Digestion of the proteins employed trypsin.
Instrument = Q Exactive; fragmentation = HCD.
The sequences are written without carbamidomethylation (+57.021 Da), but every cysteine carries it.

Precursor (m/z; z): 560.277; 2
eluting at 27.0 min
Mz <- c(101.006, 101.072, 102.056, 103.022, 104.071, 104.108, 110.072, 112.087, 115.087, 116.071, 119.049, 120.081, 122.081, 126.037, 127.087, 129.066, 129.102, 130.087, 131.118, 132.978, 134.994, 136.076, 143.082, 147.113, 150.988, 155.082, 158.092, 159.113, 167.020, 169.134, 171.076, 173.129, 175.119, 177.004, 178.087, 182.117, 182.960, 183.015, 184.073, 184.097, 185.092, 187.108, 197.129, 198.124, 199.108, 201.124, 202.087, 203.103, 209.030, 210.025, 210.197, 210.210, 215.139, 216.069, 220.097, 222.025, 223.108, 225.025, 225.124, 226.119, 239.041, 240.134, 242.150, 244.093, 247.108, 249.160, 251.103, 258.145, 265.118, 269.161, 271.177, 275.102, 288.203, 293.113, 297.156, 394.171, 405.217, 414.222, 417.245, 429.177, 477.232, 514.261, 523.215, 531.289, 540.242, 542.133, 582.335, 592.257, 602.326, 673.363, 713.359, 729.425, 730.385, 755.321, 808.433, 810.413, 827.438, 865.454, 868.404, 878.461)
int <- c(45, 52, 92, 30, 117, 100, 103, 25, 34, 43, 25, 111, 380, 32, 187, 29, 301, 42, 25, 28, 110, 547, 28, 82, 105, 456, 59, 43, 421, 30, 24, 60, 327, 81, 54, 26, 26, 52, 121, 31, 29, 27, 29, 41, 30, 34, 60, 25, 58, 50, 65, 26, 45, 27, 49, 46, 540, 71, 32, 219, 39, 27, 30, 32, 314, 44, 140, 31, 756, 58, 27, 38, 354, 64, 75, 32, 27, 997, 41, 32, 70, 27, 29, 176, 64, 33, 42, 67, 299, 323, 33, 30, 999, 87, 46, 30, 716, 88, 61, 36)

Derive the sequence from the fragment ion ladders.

The uncharged mass of the precursor at m/z 560.277 (2+) is 1118.539 Da.

y series from the C-terminal end, starting value H2O + H+ (19.018):
y1 175.119: +156.101 = R
y2 288.203: +113.084 = L/I
y3 417.245: +129.042 = E
y4 531.289: +114.044 = N
y5 602.326: +71.037 = A
y6 673.363: +71.037 = A
y7 730.385: +57.022 = G
y8 827.438: +97.053 = P
MH+ - last y ion: 292.11 = a gap (could be E + Y, in either order)

Combined: <gap 292.11>PGAANELR. These steps give only the mass of each gap. Any L could be I.

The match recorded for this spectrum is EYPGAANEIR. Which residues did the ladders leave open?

292.11 Da is EY, whose residues add up to 292.106.
Total: 1118.536 Da calculated, 1118.539 Da from the precursor.

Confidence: very high
Peak labels:
mz,ion
101.072,int. GA-CO
102.056,a1
112.087,R-NH3 immonium
115.087,int. AA-CO
127.087,int. PG-CO
129.066,int. GA
136.076,Y immonium
143.082,int. AA
155.082,int. PG
158.092,y1-NH3
175.119,y1
226.119,int. PGA
244.093,int. NE
265.118,a2
271.177,y2-NH3
275.102,b2-H2O
288.203,y2
293.113,b2
297.156,int. PGAA
405.217,y8-H2O^2
414.222,y8^2
417.245,y3
429.177,b4-H2O
514.261,y4-NH3
531.289,y4
540.242,int. PGAANE
602.326,y5
673.363,y6
713.359,y7-NH3
730.385,y7
810.413,y8-NH3
827.438,y8